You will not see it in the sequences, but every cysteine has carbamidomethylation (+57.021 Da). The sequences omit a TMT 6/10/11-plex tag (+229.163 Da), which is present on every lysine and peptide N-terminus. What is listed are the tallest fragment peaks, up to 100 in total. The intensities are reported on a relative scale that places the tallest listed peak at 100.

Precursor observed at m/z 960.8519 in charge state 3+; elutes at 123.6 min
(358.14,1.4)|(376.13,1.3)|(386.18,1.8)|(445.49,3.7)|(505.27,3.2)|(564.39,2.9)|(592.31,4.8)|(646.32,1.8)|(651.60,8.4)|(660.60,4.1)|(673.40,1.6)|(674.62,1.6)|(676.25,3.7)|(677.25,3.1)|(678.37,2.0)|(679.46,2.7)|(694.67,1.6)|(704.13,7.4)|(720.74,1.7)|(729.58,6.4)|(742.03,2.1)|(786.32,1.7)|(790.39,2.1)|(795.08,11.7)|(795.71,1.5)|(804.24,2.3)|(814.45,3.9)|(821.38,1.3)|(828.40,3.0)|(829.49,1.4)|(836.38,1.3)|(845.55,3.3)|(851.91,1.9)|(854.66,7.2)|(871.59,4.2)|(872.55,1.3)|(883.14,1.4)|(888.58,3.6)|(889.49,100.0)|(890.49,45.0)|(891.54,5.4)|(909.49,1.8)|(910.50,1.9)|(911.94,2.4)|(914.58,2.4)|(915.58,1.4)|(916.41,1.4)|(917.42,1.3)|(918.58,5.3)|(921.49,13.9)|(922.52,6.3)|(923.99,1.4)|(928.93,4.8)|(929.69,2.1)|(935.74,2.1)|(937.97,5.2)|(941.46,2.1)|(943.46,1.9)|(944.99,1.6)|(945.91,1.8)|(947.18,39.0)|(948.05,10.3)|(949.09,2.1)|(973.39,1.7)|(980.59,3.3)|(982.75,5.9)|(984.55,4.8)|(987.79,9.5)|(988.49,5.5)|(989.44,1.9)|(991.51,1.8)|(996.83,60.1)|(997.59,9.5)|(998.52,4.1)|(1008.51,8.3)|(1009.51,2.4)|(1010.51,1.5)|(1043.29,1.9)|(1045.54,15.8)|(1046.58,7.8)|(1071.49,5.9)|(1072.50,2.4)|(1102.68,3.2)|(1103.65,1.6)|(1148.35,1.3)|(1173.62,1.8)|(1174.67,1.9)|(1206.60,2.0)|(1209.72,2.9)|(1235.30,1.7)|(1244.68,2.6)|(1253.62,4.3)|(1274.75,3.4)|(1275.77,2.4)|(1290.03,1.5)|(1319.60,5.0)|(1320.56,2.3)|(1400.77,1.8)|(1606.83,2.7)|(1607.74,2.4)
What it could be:
  QFSPTMSPTLSSITQGVPLDTSK: 99%
Calculated monoisotopic mass: 2879.5356 Da
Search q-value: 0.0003
From protein: CREB-regulated transcription coactivator 2 (CRTC2, Q53ET0)
Organism: Homo sapiens
Peak labels: 679.46 is y4; 889.49 is y6; 988.49 is y7; 1045.54 is y8; 1274.75 is y10; 888.58 is y15^2; 505.27 is b2; 592.31 is b3; 790.39 is b5; 921.49 is b6; 1008.51 is b7; 1206.60 is b9; 1319.60 is b10; 1606.83 is b13; 918.58 is b15^2; 947.18 is b16^2; 996.83 is b17^2; 1209.72 is b21^2; 795.08 is b13-H2O^2; 845.55 is b14-H2O^2; 937.97 is b16-H2O^2; 987.79 is b17-H2O^2; 890.49 is y6 isotope; 922.52 is b6 isotope; 989.44 is y7 isotope; 1009.51 is b7 isotope; 1046.58 is y8 isotope; 1275.77 is y10 isotope; 1320.56 is b10 isotope; 1607.74 is b13 isotope

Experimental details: Taxonomy: Homo sapiens. Recorded for this sample: fraction: 18. Proteins were proteolysed with trypsin. Instrument = Orbitrap Fusion Lumos; fragmentation = CID. Low-resolution MS/MS; allow 0.5 m/z on fragment masses.